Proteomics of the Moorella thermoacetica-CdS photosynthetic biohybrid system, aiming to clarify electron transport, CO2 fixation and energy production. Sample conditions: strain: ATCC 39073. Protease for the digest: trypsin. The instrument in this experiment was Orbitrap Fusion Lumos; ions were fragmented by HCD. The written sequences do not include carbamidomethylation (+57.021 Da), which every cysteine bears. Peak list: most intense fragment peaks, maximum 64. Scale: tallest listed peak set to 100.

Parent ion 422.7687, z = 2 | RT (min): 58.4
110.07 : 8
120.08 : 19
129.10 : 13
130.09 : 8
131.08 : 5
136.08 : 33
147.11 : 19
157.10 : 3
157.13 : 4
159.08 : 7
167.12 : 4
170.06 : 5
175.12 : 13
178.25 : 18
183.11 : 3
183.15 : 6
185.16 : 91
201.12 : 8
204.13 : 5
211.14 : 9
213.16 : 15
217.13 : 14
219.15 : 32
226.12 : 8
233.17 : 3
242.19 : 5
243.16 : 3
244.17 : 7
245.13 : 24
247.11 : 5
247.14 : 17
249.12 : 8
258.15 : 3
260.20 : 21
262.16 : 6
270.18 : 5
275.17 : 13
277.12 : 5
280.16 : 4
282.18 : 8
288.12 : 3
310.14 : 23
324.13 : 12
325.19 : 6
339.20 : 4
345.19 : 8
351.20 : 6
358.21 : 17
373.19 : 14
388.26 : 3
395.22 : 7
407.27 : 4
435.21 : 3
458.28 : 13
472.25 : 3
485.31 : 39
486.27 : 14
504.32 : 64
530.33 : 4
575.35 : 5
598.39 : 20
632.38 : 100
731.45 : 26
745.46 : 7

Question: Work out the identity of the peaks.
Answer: y1 +K at 147.11; y2 +L at 260.20; y3 +F at 407.27; y4 +P at 504.32; y5 +A at 575.35; y6 +G at 632.38; y7 +V at 731.45; b2 +LV at 213.16; b3 +G at 270.18; y1-H2O at 129.10; y1-NH3 at 130.09; a2 at 185.16; a3 at 242.19; int(VG) at 157.10; int(PF-CO) at 217.13; int(GAP) at 226.12; int(PF) at 245.13; int(VGAP) at 325.19; int(PFL) at 358.21; int(GAPF) at 373.19; immonium F at 120.08

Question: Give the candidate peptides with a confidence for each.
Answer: LVGAPFLK (prob. 99%)

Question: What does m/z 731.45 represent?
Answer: It is y7 at m/z 731.45: the last 7 residues (VGAPFLK), charge 1+.